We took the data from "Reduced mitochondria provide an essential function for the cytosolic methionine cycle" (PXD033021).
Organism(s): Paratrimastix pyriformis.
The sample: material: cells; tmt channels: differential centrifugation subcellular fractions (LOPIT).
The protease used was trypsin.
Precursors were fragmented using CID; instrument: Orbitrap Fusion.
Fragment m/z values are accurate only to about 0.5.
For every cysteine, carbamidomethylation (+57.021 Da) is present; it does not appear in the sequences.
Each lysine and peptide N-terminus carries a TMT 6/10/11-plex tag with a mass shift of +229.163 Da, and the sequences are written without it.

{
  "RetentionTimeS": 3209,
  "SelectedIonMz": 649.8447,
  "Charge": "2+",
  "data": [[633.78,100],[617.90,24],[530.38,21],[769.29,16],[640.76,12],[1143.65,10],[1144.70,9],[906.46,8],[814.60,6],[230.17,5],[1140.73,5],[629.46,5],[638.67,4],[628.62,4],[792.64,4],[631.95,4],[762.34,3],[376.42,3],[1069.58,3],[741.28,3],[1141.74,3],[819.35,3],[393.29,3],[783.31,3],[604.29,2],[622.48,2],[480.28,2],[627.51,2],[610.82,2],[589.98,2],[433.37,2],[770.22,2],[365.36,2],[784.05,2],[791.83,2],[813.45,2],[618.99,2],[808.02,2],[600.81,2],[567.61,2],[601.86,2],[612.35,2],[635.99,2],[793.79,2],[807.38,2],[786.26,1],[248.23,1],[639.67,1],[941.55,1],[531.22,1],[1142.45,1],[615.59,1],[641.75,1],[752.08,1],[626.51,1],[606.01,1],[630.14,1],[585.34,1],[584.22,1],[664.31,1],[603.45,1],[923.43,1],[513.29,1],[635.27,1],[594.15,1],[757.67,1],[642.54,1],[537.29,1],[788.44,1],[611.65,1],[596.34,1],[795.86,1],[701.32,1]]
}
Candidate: YSCEPGK
How sure: confident, 99%
Mods: only the fixed ones; Formula: C51[13C]8H93N11[15N]2O17S; Mass error: +0.5 ppm; Share of listed intensity explained: 24%; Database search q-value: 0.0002; Source protein: Defective in cullin neddylation protein (PAPYR_403, A0ABQ8UZF0); Protein positions: 191-197; Species: Paratrimastix pyriformis; Measured neutral mass: 1297.675 Da; Residues the ladder does not order: C3-E4
Labelled peaks: 530.38 y3 | 769.29 b4 | 640.76 precursor-H2O²⁺ | 906.46 y6 | 376.42 y1 | 741.28 a4 | 819.35 y5 | 393.29 b1 | 622.48 b3-H2O | 480.28 b2 | 433.37 y2 | 770.22 b4 isotope | 365.36 a1 | 531.22 y3 isotope